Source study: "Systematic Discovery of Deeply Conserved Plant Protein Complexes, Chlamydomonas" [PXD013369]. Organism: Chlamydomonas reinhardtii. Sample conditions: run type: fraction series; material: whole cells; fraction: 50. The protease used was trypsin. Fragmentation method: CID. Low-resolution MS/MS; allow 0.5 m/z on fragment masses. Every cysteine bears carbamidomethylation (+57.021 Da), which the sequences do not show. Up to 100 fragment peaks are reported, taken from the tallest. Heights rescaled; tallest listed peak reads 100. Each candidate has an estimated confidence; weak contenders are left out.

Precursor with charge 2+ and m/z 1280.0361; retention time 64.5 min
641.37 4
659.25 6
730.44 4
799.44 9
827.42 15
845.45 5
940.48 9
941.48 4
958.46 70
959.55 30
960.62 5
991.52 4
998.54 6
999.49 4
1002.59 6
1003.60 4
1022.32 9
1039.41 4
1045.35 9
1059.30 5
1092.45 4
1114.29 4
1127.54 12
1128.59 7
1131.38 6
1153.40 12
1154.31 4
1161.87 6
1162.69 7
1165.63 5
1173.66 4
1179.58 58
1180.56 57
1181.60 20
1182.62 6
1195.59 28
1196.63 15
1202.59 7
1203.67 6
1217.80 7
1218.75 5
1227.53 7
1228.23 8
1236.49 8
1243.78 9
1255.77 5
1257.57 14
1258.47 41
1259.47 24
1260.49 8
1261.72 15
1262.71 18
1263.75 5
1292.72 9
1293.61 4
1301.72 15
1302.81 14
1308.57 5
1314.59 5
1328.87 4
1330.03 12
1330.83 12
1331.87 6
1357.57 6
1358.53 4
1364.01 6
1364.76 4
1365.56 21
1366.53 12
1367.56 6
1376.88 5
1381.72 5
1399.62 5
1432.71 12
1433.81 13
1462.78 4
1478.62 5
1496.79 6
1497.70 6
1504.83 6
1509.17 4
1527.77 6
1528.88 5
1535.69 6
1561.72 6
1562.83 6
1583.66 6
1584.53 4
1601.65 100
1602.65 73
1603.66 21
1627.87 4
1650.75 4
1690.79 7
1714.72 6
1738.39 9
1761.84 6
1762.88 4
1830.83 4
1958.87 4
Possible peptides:
1) ADLPGFEDIPFVMEEADMDAEMS: confident, 99%
Chemical formula: C110H163N23O41S3
Theoretical neutral mass: 2558.0539 Da
Mass error: +1.5 ppm
Intensity explained: 45%
Backbone bonds with an ion: 10 of 22
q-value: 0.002
Termini: one end was not made by the enzyme
Order not fixed by the main ion series: A1-F6, P10-F11, D17-S23
Explained peaks: {"730.44": "b7", "827.42": "b8-H2O", "845.45": "b8", "940.48": "b9-H2O", "958.46": "b9", "959.55": "b9 13C", "1127.54": "y10", "1128.59": "y10 13C", "1202.59": "b11", "1203.67": "b11 13C", "1258.47": "y11", "1259.47": "y11 13C", "1301.72": "b12", "1302.81": "b12 13C", "1357.57": "y12", "1358.53": "y12 13C", "1432.71": "b13", "1433.81": "b13 13C", "1561.72": "b14", "1562.83": "b14 13C", "1583.66": "y14-H2O", "1584.53": "y14-H2O 13C", "1601.65": "y14", "1602.65": "y14 13C", "1690.79": "b15", "1714.72": "y15", "1761.84": "b16", "1762.88": "b16 13C", "1958.87": "y17"}